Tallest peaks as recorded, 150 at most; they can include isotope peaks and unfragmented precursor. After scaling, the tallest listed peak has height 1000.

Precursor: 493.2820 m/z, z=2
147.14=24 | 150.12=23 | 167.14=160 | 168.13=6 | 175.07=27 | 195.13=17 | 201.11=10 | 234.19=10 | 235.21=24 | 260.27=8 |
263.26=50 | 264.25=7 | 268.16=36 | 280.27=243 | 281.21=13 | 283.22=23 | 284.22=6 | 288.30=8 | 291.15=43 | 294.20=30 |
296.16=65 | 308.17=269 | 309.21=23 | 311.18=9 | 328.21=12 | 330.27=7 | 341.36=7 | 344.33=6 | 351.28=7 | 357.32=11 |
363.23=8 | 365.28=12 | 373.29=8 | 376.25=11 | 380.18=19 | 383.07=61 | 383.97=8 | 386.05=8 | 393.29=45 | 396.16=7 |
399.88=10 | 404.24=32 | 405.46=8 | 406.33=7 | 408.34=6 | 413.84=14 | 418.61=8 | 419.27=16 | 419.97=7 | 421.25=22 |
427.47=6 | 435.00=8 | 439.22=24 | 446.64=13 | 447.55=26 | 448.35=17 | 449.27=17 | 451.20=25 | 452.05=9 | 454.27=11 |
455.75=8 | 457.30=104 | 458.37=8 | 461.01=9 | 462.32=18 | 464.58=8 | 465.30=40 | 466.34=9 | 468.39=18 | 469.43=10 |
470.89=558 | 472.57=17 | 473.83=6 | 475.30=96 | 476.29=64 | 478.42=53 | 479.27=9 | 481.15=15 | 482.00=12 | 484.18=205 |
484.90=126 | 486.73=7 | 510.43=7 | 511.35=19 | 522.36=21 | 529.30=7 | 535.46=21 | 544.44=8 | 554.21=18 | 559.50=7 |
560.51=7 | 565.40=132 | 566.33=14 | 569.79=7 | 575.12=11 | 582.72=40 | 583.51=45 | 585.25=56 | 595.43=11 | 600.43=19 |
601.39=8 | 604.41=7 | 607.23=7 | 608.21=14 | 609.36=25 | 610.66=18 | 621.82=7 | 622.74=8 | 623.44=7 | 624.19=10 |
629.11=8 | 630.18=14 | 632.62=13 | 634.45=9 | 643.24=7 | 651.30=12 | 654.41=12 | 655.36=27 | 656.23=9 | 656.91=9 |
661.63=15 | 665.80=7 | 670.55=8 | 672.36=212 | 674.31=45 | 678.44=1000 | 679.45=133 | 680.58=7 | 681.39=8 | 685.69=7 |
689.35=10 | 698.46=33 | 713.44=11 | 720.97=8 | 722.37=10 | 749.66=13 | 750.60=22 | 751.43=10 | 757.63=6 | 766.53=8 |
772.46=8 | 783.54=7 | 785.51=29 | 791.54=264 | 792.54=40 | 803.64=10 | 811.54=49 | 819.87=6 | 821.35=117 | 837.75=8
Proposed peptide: H(cam)LLNYLR 60%; (cam)-HLLNYLR 30%
The site of the modification is ambiguous.
Peak assignments (top candidate):
y5: 678.44
b2: 308.17
y6: 791.54
a2: 280.27
precursor-18(2+): 484.18
a1: 167.14
y5 M+1: 679.45
y4: 565.40
b6: 811.54
a3: 393.29
y6 M+1: 792.54
b5: 698.46
y1: 175.07
y3: 451.20
y4(2+): 283.22
b3: 421.25
b4: 535.46
y4 M+1: 566.33
y3 M+1: 452.05

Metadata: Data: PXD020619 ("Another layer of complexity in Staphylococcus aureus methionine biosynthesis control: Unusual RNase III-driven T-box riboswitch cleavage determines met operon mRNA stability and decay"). Organism(s): Staphylococcus aureus subsp. aureus str. Newman. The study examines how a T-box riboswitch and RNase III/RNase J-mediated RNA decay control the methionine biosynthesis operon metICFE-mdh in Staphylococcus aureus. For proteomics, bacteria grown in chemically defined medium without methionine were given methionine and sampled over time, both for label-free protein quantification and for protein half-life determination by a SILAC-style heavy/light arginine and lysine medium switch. Sample details: strain: Newman; material: cells; medium: chemically defined medium without methionine; treatment: methionine addition after methionine deprivation; dose: 10 mM methionine; time: 240 min after methionine addition; method: Orbitrap Elite, label-free. The proteins had been digested by trypsin. The fragments were produced by CID. Expect fragment mass errors of up to 0.5 m/z.